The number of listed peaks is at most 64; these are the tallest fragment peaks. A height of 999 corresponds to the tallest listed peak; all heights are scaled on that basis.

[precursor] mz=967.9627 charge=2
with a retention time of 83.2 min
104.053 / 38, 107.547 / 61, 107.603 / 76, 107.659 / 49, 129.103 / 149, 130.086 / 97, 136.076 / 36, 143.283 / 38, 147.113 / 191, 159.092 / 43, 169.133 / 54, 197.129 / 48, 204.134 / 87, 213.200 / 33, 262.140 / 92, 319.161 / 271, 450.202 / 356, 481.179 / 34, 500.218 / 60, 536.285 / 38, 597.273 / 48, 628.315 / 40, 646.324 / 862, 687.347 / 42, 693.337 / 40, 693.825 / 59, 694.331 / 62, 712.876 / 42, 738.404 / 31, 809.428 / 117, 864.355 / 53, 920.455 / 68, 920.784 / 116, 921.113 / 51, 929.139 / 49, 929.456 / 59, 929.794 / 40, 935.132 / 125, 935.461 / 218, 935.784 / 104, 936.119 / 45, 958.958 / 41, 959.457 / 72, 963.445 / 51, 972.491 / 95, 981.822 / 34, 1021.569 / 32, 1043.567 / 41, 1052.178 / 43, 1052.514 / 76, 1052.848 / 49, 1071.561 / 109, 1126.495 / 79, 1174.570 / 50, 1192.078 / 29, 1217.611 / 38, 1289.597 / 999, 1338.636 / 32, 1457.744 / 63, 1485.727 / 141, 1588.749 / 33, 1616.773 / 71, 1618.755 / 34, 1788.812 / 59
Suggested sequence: [Gln->pyro-Glu]-QQNSRLVYVCDPVMGDK, near certain, 99%
Formula: C82H131N23O27S2
Theoretical neutral mass: 1933.9026 Da
Precursor mass error: +4.3 ppm
Share of listed intensity explained: 71%
Bond coverage: 11 of 16
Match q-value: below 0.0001
Organism: Mus musculus
Residues whose order the peaks leave open: Q1-R5, L6-V7
Fragment ions:
- b11, 1289.597
- y6, 646.324
- y4, 450.202
- y3, 319.161
- y1, 147.113
- y1-H2O, 129.103
- b13, 1485.727
- b7, 809.428
- b9, 1071.561
- y1-NH3, 130.086
- b8, 972.491
- y2, 262.140
- y10, 1126.495
- precursor-NH3++, 959.457
- b14, 1616.773
- b12++ iso1, 694.331
- internal-PVMGD, 500.218
- b16, 1788.812
- b12++, 693.825
- internal-PV-CO, 169.133
- y8, 864.355
- b10, 1174.570
- b5, 597.273
- internal-PV, 197.129
- a9, 1043.567
- precursor-H2O++, 958.958
- y6-H2O, 628.315
- b6-NH3, 693.337
- b9++, 536.285
- Imm-M, 104.053
- Imm-Y, 136.076
- internal-YVCD, 481.179
- y12, 1338.636

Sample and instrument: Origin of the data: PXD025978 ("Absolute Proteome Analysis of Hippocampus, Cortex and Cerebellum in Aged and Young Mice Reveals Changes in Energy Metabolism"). Biological source: Mus musculus. The protease here was trypsin. Peptides were fragmented with HCD and the spectra were recorded on Q Exactive HF.